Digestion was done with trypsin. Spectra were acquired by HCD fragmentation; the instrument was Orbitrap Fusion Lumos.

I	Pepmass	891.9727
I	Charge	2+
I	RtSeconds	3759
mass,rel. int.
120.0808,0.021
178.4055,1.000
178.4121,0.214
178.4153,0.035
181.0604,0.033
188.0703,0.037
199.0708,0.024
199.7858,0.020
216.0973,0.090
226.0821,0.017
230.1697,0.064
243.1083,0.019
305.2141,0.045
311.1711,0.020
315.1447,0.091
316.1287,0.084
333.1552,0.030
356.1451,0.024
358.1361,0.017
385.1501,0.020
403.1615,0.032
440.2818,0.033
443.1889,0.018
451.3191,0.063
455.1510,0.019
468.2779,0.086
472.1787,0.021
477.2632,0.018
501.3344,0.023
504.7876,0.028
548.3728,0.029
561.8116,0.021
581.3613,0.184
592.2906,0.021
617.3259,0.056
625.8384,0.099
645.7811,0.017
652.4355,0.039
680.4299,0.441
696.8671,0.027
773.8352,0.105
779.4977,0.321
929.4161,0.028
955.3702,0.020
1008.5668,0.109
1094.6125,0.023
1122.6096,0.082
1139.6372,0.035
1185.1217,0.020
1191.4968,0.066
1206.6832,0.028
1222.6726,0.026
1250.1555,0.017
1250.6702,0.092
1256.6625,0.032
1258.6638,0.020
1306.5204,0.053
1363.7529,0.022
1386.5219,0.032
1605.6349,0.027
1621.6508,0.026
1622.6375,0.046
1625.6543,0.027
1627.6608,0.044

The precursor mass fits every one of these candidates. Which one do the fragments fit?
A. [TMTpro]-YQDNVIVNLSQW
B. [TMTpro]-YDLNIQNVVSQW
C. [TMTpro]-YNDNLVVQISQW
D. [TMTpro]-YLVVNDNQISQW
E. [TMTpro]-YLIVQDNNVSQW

[TMTpro]-YLVVNDNQISQW, labeled D. Matched ions (b and y): 4 for A, 3 for B, 5 for C, 9 for D and 4 for E.

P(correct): 99%
Peak annotations:
cleaved tag: 305.2141
y2-H2O: 315.1447
y2-NH3: 316.1287
y2: 333.1552
int DNQ: 358.1361
y3-NH3: 403.1615
a1: 440.2818
int VNDN: 443.1889
b1: 468.2779
int NDNQ: 472.1787
b2: 581.3613
a3: 652.4355
b3: 680.4299
b4: 779.4977
b6: 1008.5668
a7: 1094.6125
b7: 1122.6096
a8: 1222.6726
b8: 1250.6702
b9: 1363.7529